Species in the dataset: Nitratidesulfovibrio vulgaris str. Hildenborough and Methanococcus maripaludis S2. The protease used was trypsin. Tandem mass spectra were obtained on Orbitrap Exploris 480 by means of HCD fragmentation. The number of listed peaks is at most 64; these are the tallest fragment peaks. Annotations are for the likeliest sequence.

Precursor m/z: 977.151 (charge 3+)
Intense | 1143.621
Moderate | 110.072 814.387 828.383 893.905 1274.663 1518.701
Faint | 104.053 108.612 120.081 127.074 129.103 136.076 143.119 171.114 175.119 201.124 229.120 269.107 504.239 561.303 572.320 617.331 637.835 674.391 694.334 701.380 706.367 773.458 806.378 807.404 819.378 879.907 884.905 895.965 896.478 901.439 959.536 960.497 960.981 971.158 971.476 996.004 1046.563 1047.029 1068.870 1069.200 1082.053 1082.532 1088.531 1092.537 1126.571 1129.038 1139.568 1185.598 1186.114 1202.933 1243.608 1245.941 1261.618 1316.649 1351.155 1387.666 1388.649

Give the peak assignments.
104.053 [imm. M] | 110.072 [imm. H] | 143.119 [int(IG-CO)] | 171.114 [int(IG)] | 175.119 [y1] | 201.124 [a2] | 229.120 [b2] | 269.107 [int(MH)] | 561.303 [y5] | 572.320 [y10 2+] | 637.835 [y11 2+] | 674.391 [y6] | 694.334 [b12 2+] | 706.367 [y12 2+] | 773.458 [y7] | 807.404 [y14 2+] | 819.378 [b14-H2O 2+] | 828.383 [b14 2+] | 884.905 [b15-H2O 2+] | 893.905 [b15 2+] | 959.536 [y8] | 971.476 [p-NH3 3+] | 1046.563 [y9] | 1143.621 [y10] | 1185.598 [y20 2+] | 1274.663 [y11] | 1351.155 [y23 2+] | 1387.666 [b12] | 1518.701 [b13]

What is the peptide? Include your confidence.
1) EVSEDIMNRLEAMHMPSWVIGSIER: strong

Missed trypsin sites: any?
n = 1; after R9.

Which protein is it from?
Phosphoribosylformylglycinamidine cyclo-ligase (purM, Q72C78, Nitratidesulfovibrio vulgaris), residues 313 to 337.

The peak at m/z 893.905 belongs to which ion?
Ion: b15 2+. m/z: 893.905. Corresponds to the first 15 residues (EVSEDIMNRLEAMHM), charge 2+.

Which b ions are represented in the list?
b2, b12, b13, b14 and b15.